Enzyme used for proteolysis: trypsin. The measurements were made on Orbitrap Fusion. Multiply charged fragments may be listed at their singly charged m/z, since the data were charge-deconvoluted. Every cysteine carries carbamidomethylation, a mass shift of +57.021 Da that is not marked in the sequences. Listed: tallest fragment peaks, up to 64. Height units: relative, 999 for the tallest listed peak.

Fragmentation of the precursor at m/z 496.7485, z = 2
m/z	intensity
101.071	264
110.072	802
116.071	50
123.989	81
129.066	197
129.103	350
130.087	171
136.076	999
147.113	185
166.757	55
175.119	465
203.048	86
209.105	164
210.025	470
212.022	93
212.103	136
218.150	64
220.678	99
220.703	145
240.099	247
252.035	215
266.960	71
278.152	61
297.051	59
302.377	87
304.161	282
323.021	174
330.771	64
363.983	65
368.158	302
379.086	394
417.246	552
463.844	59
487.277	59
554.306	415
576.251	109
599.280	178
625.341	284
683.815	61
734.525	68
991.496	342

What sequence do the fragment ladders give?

The precursor at m/z 496.7485, charge 2+, has a neutral mass of 991.482 Da.

The y ions, taken from the C-terminus, build up from water plus a proton (19.018):
y1 175.119: +156.101 = R
y2 304.161: +129.042 = E
y3 417.246: +113.085 = L/I
y4 554.306: +137.060 = H
y5 625.341: +71.035 = A
Whole peptide (MH+) minus the last y ion: 367.15 = unidentified residues

In the b series, reading runs from the N-terminus and begins at a proton (1.007):
b? 240.099: +239.092 = unidentified residues
b? 368.158: +128.059 = Q
b? 576.251: +208.093 = possibly A + H
From the end of the b ladder to the whole peptide (MH+, less water): 398.23 = unidentified residues

These singly charged ions give only part of the sequence: <239.092>QAHLER. L = Leu or Ile.

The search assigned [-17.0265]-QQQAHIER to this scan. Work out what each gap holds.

[-17.0265]-QQ accounts for the 239.092 gap (calc. 239.091).
Peptide mass: 991.484 Da (calculated).

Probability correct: 0.99
Peaks accounted for: 101.071 is immonium Q; 110.072 is immonium H; 175.119 is y1+; 212.103 is a2+; 240.099 is b2+; 304.161 is y2+; 368.158 is b3+; 417.246 is y3+; 554.306 is y4+; 576.251 is b5+; 625.341 is y5+